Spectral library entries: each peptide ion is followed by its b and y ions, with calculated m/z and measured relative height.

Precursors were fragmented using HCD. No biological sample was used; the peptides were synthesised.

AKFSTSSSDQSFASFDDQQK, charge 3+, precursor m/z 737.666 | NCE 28
147.1128:13 "y1"
200.1394:13 "b2"
275.1714:5 "y2"
390.6798:3 "y6(2+)"
403.2299:3 "y3"
456.2089:3 "b9(2+)"
469.7143:2 "y8(2+)"
518.2569:11 "y4"
520.2382:5 "b10(2+)"
563.7542:16 "b11(2+)"
622.3195:3 "b6"
633.2839:43 "y5"
650.7938:2 "y11(2+)"
709.3515:8 "b7"
716.3230:4 "b14(2+)"
780.3522:40 "y6"
867.3843:100 "y7"
911.4105:14 "b9"
938.4214:84 "y8"
1039.4691:13 "b10"
1085.4899:24 "y9"
1126.5011:19 "b11"
1172.5219:15 "y10"
1273.5696:4 "b12"

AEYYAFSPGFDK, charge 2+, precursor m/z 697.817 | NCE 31
147.1128:6 "y1"
201.0870:64 "b2"
262.1397:10 "y2"
364.1503:43 "b3"
409.2082:7 "y3"
466.2296:6 "y4"
516.2453:1 "y9(2+)"
527.2136:5 "b4"
563.2824:100 "y5"
598.2507:4 "b5"
650.3144:51 "y6"
797.3828:50 "y7"
868.4199:77 "y8"
1031.4833:41 "y9"
1194.5466:18 "y10"

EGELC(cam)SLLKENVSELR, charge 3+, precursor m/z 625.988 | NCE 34
175.1190:28 "y1"
187.0713:23 "b2"
252.6425:1 "y4(2+)"
288.2030:68 "y2"
316.1139:28 "b3"
417.2456:14 "y3"
487.7669:56 "y8(2+)"
504.2776:100 "y4"
544.3090:34 "y9(2+)"
600.8510:17 "y10(2+)"
603.3461:31 "y5"
644.3670:68 "y11(2+)"
717.3890:57 "y6"
724.3823:87 "y12(2+)"
780.9243:28 "y13(2+)"
845.4456:10 "y14(2+)"
846.4316:97 "y7"
873.9564:9 "y15(2+)"
974.5266:59 "y8"
1030.5238:2 "b9"
1087.6106:29 "y9"
1200.6947:6 "y10"
1273.6093:2 "b11"
1287.7267:5 "y11"
1447.7573:2 "y12"

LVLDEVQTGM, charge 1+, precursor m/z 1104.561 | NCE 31
150.0583:7 "y1"
207.0798:15 "y2"
213.1598:65 "b2"
308.1275:15 "y3"
326.2438:17 "b3"
436.1860:26 "y4"
441.2708:48 "b4"
535.2545:6 "y5"
570.3134:100 "b5"
669.3818:37 "b6"
797.4404:12 "b7"
898.4880:9 "b8"

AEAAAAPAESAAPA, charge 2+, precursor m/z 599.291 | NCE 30
187.1077:100 "y2"
201.0870:4 "b2"
258.1448:6 "y3"
272.1241:8 "b3"
343.1612:7 "b4"
414.1983:12 "b5"
485.2354:12 "b6"
582.2882:2 "b7"
653.3253:2 "b8"
713.3464:6 "y8"
782.3679:2 "b9"
784.3835:1 "y9"
869.4000:5 "b10"
940.4371:5 "b11"
1011.4742:2 "b12"

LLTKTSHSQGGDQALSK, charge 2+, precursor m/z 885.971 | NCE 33
147.1128:15 "y1"
227.1754:33 "b2"
234.1448:64 "y2"
328.2231:15 "b3"
347.2289:35 "y3"
418.2660:30 "y4"
546.3246:58 "y5"
557.3657:27 "b5"
658.3155:10 "y13(2+)"
677.3415:39 "b13(2+)"
712.8600:59 "b14(2+)"
718.3730:12 "y7"
722.3630:37 "y14(2+)"
769.4021:27 "b15(2+)"
772.8868:100 "y15(2+)"
775.3945:35 "y8"
781.4567:29 "b7"
812.9181:11 "b16(2+)"
829.4288:28 "y16(2+)"
990.4850:74 "y10"
996.5472:17 "b9"
1127.5439:59 "y11"
1214.5760:63 "y12"
1225.6172:51 "b12"
1315.6237:50 "y13"
1353.6757:11 "b13"
1424.7129:27 "b14"